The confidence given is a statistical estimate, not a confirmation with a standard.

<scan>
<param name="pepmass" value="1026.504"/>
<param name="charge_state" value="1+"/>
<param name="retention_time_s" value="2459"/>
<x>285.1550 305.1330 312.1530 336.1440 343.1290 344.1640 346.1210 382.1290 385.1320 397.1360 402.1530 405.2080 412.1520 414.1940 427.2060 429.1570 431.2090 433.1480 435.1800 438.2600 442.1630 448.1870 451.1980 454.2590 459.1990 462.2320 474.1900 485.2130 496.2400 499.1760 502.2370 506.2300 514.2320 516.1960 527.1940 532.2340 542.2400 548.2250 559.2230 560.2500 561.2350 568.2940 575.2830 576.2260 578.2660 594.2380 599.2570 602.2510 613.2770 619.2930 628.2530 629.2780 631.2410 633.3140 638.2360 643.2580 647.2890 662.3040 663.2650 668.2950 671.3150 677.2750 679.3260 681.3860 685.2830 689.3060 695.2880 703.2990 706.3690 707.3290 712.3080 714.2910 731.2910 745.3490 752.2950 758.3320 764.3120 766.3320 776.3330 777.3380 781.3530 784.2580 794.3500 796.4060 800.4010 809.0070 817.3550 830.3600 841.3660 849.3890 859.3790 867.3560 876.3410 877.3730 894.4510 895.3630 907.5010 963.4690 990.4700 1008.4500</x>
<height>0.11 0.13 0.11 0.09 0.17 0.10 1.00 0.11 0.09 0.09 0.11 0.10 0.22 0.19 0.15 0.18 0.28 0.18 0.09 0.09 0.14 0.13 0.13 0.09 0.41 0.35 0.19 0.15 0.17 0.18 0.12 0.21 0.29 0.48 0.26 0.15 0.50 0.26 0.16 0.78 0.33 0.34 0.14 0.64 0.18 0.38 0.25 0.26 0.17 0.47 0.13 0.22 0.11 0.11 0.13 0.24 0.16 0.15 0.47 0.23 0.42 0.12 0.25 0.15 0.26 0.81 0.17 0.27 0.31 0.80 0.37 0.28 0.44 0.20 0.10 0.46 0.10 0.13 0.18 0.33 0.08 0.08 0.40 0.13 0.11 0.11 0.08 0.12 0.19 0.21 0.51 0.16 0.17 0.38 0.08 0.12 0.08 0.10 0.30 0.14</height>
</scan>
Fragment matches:
  568.2940 y5
  681.3860 y6
  796.4060 y7
  346.1210 b3
  459.1990 b4
  560.2500 b5
  707.3290 b6
  794.3500 b7
  542.2400 b5-H2O
  689.3060 b6-H2O
  776.3330 b7-H2O
  877.3730 b8-H2O
  431.2090 a4
  679.3260 a6
Suggested sequence: TEDITFSTL, probable
Modified residues: none
Calculated mass: 1025.4917 Da
Cleavages seen: 6 of 8
Source protein: Glutamine--fructose-6-phosphate aminotransferase [isomerizing] 2 (GFPT2, O94808)
Species: Homo sapiens
Residues whose order the peaks leave open: T1-E2, T8-L9

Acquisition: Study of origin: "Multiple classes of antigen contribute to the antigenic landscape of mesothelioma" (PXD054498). The biological material was derived from Homo sapiens. Recorded for this sample: material: pleural effusion cells; clinical group: epithelioid malignant pleural mesothelioma; extract: HLA class I peptides (W6/32 immunoprecipitation). Data were acquired on peptides that had not been treated with a protease. The mass spectrometer used for acquisition was Bruker Daltonics timsTOF series.